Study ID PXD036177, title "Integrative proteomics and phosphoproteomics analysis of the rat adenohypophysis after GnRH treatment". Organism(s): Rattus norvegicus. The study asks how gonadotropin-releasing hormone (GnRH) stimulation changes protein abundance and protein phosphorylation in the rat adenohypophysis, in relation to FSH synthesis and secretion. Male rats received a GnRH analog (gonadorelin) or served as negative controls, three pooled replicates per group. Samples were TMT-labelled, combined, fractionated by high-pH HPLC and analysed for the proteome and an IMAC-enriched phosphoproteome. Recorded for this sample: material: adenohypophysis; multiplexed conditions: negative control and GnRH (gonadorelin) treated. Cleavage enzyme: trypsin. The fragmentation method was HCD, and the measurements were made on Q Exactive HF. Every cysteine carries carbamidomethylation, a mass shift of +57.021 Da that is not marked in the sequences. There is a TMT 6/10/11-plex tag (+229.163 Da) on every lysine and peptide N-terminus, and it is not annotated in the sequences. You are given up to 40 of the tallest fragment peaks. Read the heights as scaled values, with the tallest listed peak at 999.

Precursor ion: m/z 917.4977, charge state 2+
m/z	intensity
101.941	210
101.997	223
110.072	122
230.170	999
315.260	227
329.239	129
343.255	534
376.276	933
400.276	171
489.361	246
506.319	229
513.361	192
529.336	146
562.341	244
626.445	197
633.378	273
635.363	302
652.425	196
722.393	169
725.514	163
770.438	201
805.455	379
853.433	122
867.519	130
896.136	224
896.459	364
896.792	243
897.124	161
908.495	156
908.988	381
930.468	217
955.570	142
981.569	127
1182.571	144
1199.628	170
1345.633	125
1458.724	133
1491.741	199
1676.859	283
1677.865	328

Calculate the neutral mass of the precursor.
The calculation (m/z − 1.00728) × 2 returns 1832.981 Da.

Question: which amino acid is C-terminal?
K, that is, lysine.

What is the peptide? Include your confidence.
LYESMNSQYLK
How sure: 99%
Also possible: none

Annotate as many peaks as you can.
{"230.170": "cleaved tag", "315.260": "a1", "343.255": "b1", "376.276": "y1", "489.361": "y2", "506.319": "b2", "635.363": "b3", "652.425": "y3", "722.393": "b4", "853.433": "b5", "867.519": "y5", "908.495": "precursor-H2O^2+", "908.988": "precursor-NH3^2+", "981.569": "y6", "1182.571": "b8", "1199.628": "y8", "1345.633": "b9", "1458.724": "b10", "1491.741": "y10"}
Probable second peptide in the scan: VAILVDDM[Oxidation]ADTCGTICHAADK (3+, m/z 917.46): b2 400.276, b3 513.361, y3 562.341, b4 626.445, y4 633.378, b5 725.514, y5 770.438, y6 930.468, b7 955.570